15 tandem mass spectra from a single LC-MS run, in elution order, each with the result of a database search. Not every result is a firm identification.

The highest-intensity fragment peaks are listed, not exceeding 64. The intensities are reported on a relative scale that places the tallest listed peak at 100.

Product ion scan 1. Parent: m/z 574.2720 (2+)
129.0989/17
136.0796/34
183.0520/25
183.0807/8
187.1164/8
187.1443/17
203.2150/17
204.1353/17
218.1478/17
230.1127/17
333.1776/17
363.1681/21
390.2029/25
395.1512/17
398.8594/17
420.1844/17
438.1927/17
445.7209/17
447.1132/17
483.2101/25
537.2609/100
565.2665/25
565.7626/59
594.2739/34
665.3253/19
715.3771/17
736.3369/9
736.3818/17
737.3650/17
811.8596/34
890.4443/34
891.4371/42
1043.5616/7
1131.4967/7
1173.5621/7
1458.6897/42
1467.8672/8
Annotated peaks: 218.15: y2+ +AK; 333.18: y3+ +D; 390.20: y4+ +G; 537.26: y5+ +F; 665.33: y6+ +Q; 890.44: y9+ +GPA; 445.72: y9++; 395.15: b4-NH3+; 230.11: a2+; 565.27: precursor-H2O++; 565.76: precursor-NH3++
ID: QEGPAQFGDAK 0.99
Precursor neutral mass: 1146.529 Da; Stretches of unproven order: Q1-E2, G3-A5, A10-K11

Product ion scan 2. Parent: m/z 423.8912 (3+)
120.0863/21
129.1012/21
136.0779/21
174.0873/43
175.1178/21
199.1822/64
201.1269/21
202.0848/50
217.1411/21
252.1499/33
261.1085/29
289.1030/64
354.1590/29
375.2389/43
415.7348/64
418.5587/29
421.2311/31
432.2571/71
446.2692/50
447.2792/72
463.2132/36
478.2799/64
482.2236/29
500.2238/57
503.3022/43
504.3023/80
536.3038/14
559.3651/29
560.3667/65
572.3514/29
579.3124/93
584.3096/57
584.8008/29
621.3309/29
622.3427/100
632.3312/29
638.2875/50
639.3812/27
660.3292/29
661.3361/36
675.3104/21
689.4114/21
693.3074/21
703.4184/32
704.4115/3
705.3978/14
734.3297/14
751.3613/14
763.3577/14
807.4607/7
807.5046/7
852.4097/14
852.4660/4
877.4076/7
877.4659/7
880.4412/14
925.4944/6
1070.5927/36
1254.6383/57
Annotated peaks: 175.12: y1+ +R; 375.24: y3+ +SI; 432.26: y4+ +G; 503.30: y5+ +A; 252.15: y5++; 703.42: y7+ +SL; 202.08: b2+ +NS; 877.41: b9-H2O+; 174.09: a2+
ID: NSDLHSLAGSIR 0.95
Precursor neutral mass: 1268.652 Da; Stretches of unproven order: N1-S2, D3-H5, S6-L7, S10-I11

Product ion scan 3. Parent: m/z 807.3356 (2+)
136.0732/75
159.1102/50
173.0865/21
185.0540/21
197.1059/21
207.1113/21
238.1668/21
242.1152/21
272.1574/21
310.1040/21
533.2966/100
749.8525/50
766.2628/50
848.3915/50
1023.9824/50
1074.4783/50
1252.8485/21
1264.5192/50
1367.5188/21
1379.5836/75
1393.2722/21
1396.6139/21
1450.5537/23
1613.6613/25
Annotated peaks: 533.30: y5+; 1264.52: y11+; 1379.58: y12+ +D; 766.26: b7+; 207.11: a2+; 1613.66: precursor+; 136.07: imm(Y)
ID: YADDDADWEGIDTK 0.90
Precursor neutral mass: 1612.657 Da; Stretches of unproven order: Y1-A2, D4-D7, W8-E9, G10-K14

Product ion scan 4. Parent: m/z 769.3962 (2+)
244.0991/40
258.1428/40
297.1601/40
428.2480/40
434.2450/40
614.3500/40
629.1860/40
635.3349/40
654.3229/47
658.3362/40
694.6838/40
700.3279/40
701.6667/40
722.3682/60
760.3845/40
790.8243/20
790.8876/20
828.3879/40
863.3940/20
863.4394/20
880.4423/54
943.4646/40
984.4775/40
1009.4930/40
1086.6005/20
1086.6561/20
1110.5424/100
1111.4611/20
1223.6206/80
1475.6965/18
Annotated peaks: 722.37: y6+; 880.44: y8+ +SA; 1009.49: y9+ +E; 1110.54: y10+ +T; 1223.62: y11+ +L; 428.25: b4+; 658.34: b6+ +TE; 760.38: precursor-H2O++
ID: VSQLTESAGVLYDR 0.90
Precursor neutral mass: 1536.778 Da; Stretches of unproven order: V1-Q3, S7-A8, G9-R14

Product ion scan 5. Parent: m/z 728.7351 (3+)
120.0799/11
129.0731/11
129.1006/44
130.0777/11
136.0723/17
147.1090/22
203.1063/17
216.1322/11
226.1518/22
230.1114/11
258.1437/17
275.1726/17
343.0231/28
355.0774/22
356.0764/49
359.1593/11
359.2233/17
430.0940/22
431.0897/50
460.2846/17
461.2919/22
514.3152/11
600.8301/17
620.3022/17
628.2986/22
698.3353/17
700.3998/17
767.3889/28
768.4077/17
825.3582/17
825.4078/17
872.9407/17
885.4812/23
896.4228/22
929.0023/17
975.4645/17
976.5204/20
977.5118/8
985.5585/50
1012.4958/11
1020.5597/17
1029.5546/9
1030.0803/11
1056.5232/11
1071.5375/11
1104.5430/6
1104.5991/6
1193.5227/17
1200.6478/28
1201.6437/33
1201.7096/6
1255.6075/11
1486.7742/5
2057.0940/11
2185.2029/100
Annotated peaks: 275.17: y2+ +QK; 1200.65: y10+; 600.83: y10++; 216.13: b2+ +KS; 885.48: b8+; 129.10: y1-H2O+; 258.14: y2-NH3+; 976.52: y17-NH3++; 1201.64: y10+ iso1
ID: KSLIAEGWVPKDEIETLQK 0.60
Precursor neutral mass: 2183.183 Da

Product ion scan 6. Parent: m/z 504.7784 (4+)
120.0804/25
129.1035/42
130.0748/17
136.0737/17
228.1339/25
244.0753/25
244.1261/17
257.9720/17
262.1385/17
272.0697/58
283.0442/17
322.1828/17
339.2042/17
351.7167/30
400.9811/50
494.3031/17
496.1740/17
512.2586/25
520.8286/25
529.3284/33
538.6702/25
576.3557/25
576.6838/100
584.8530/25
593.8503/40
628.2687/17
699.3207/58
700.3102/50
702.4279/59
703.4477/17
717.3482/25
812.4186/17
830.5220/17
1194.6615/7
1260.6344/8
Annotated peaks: 322.18: y2+ +FR; 702.43: y6+; 351.72: y6++; 830.52: y7+ +K; 529.33: y9++ +QV; 593.85: y10++ +E; 272.07: b2-H2O+; 628.27: b5-H2O+; 228.13: internal-QV; 244.13: internal-DK; 120.08: imm(F)
ID: EC[Carbamidomethyl]LDKAIEQVKPGLLFR 0.90
Precursor neutral mass: 2015.084 Da; Stretches of unproven order: E1-I7, Q9-V10, P12-L15, F16-R17

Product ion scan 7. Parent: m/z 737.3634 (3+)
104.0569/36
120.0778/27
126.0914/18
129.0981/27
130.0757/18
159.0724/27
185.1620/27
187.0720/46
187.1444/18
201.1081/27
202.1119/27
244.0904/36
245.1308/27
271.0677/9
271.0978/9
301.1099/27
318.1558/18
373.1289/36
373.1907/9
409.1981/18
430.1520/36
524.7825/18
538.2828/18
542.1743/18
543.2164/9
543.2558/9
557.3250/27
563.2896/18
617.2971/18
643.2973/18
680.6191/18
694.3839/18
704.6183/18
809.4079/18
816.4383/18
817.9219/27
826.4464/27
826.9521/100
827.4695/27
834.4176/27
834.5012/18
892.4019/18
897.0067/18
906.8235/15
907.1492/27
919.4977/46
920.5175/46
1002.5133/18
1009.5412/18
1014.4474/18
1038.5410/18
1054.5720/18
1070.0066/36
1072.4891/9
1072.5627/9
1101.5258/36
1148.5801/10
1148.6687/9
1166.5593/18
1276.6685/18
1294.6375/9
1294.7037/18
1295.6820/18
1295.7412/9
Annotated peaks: 557.33: y5+; 694.38: y6+ +H; 919.50: y8+ +PQ; 1294.70: y11+ +FLD; 826.45: y14++ +PFI; 187.07: b2+ +DA; 301.11: b3+ +N; 430.15: b4+ +E; 1276.67: y11-H2O+; 817.92: y14-NH3++; 542.17: b5-NH3+
ID: DANEEPFIFLDPQHPELAK 0.90
Precursor neutral mass: 2209.068 Da; Stretches of unproven order: D1-A2, P6-I8, F9-D11, P12-Q13, P15-K19

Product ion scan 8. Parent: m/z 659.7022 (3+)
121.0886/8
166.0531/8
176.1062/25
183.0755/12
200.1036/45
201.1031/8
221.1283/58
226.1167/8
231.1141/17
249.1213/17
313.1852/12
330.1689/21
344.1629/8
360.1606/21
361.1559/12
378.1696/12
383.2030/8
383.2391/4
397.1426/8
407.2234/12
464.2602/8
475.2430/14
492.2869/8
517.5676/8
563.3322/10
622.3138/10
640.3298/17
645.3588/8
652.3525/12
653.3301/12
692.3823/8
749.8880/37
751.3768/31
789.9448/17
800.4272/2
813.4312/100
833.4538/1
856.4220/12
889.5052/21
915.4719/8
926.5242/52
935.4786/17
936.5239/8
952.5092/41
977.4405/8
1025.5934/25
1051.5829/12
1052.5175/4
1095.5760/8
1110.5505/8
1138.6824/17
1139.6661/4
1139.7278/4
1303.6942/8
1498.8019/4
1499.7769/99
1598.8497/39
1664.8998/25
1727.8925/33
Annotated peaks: 475.24: y3+ +YHR; 407.22: y7++; 926.52: y8+ +L; 1025.59: y9+ +V; 1138.68: y10+ +L; 889.51: y16++; 200.10: b2+ +AQ; 313.19: b3+ +L; 952.51: b9+; 1051.58: b10+ +V; 183.08: b2-NH3+; 935.48: b9-NH3+
ID: AQLSPNDLLVLPAGIYHR 0.90
Precursor neutral mass: 1976.085 Da; Stretches of unproven order: A1-Q2, S4-L8, P12-I15, Y16-R18

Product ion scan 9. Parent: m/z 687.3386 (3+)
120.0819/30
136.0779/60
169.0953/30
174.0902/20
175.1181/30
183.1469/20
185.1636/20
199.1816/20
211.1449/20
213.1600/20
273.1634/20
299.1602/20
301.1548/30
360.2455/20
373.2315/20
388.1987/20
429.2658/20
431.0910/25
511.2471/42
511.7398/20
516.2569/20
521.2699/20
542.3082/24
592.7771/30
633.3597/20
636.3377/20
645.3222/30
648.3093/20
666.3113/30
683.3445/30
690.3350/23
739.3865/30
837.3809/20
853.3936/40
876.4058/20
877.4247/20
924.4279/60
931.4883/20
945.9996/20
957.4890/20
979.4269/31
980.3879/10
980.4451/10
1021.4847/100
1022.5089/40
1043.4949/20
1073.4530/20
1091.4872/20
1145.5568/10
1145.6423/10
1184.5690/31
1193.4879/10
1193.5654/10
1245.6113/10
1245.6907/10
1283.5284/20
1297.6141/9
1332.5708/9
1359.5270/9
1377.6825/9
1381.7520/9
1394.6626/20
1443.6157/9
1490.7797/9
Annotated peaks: 690.34: y6+; 853.39: y7+ +Y; 924.43: y8+ +A; 1021.48: y9+ +P; 511.25: y9++; 1184.57: y10+ +Y; 592.78: y10++; 1297.61: y11+ +L; 1394.66: y12+ +P; 301.15: b3+ +NSV; 666.31: b6+ +FAF; 1377.68: y12-NH3+; 648.31: b6-H2O+; 1022.51: b9-NH3+; 174.09: a2+; 169.10: internal-PA; 211.14: internal-PL; 120.08: imm(F); 136.08: imm(Y)
ID: NSVFAFPLYPAYDEEVAK 0.90
Precursor neutral mass: 2058.994 Da; Stretches of unproven order: N1-V3, F4-F6, D13-K18

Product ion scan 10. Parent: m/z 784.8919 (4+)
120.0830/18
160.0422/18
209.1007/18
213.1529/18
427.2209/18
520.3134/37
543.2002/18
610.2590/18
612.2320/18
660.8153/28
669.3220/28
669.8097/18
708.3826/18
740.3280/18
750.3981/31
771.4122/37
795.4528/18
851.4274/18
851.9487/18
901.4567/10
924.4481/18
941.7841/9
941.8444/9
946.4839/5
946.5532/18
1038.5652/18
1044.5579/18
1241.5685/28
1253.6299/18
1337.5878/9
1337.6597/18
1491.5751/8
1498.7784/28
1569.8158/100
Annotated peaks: 520.31: y4+; 708.38: y6+ +ST; 669.32: y12++; 610.26: b6+; 1498.78: b14+; 1569.82: b15+ +A; 543.20: internal-PSDNE
ID: EGSHAQLMPLHLLAAMVPSDNESSTPYLK 0.60
Precursor neutral mass: 3135.538 Da

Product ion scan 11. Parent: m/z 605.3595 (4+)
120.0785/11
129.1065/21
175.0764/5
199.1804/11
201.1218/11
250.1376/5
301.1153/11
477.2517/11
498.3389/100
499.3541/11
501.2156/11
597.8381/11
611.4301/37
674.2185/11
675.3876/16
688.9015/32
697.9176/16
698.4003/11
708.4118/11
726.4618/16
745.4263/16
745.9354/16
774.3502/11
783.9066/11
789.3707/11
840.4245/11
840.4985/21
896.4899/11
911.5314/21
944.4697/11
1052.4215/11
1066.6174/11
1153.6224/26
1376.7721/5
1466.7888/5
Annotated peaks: 498.34: y4+; 611.43: y5+ +L; 726.46: y6+ +D; 840.50: y7+ +N; 911.53: y8+ +A; 597.84: b10++; 697.92: b12++ +LS; 1376.77: b12-H2O+; 688.90: b12-H2O++; 745.94: b13-NH3++; 301.12: internal-AND
ID: KIPYVTHLELLSIANDLPIIR 0.90
Precursor neutral mass: 2417.409 Da; Stretches of unproven order: K1-L10, L11-S12, P18-R21

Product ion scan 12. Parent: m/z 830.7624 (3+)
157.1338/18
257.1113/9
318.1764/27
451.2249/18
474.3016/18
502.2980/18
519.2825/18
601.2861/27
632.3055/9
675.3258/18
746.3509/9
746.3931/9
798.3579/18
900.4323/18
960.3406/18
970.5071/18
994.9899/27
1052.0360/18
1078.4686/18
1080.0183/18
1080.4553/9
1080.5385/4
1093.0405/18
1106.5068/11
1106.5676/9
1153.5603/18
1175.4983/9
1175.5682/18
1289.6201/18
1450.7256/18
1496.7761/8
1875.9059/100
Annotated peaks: 519.28: y4+; 1450.73: y11+; 1875.91: y15+; 994.99: y16++ +I; 1153.56: y19++ +FGL; 502.30: b5+; 157.13: a2+
ID: AIFGLIPAEQWGYPEWIDKEK 0.90
Precursor neutral mass: 2489.265 Da; Stretches of unproven order: A1-I2, F3-L5, P7-Q10, W11-I17, D18-K21

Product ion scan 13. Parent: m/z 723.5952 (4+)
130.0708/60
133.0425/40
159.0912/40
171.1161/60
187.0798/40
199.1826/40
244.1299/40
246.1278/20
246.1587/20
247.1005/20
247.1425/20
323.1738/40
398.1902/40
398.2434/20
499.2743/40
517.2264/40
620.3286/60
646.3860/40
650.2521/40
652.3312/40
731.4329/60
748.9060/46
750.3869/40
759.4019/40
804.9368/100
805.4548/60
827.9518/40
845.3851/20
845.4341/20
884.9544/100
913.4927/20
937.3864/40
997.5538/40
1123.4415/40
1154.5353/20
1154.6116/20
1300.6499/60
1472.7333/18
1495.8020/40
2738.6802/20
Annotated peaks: 997.55: y8+; 499.27: y8++; 1495.80: y12+; 804.94: y13++ +I; 884.95: y14++ +C[Carbamidomethyl]; 652.33: y15+++ +W; 937.39: b8+; 1123.44: b9+ +W; 244.13: y4-NH3++; 133.04: imm(C(cam)); 159.09: imm(W)
ID: GETDEEYLWC[Carbamidomethyl]IEQQLFAFKDNKK 0.60
Precursor neutral mass: 2890.352 Da

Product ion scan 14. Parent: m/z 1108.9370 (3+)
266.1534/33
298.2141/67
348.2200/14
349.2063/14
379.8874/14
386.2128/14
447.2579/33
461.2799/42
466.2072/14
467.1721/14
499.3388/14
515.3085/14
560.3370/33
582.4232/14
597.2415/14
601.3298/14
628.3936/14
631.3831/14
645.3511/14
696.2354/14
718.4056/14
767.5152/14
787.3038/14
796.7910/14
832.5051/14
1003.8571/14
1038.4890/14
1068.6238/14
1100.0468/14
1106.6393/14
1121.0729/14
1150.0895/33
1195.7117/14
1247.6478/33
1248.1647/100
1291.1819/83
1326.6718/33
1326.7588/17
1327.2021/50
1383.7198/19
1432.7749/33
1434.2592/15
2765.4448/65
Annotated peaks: 1121.07: y20++; 1247.65: y23++ +PVG; 1291.18: y24++ +S; 1326.67: y25++ +A; 2765.44: y26+ +I; 1432.77: y27++ +V; 298.21: b3+ +ALL; 461.28: b4+ +Y; 560.34: b5+ +V; 1326.76: b13-H2O+; 447.26: internal-YVIA
ID: ALLYVIASPVGPYYATGFKPVSLEASENLVR 0.60
Precursor neutral mass: 3323.789 Da

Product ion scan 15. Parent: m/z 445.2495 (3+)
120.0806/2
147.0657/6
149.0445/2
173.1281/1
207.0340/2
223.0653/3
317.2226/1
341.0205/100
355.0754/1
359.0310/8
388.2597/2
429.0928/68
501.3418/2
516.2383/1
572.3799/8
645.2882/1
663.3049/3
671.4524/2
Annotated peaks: 317.22: y3+ +GIK; 388.26: y4+ +A; 501.34: y5+ +L; 572.38: y6+ +A; 671.45: y7+ +V; 516.24: b5+; 663.30: b6+ +F; 645.29: b6-H2O+; 173.13: a2+; 120.08: imm(F)
ID: SLEDAFVALAGIK 0.90
Precursor neutral mass: 1332.727 Da; Stretches of unproven order: S1-A5, G11-K13

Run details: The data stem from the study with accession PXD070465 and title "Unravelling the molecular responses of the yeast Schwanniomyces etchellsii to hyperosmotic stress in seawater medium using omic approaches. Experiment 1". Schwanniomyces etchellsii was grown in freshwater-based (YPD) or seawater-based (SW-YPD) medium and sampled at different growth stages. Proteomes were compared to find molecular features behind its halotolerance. Sample details: organism: Schwanniomyces etchellsii; strain: CECT 11406; material: yeast cells. The proteins had been digested by trypsin. The mass spectrometer used for acquisition was TripleTOF 6600+.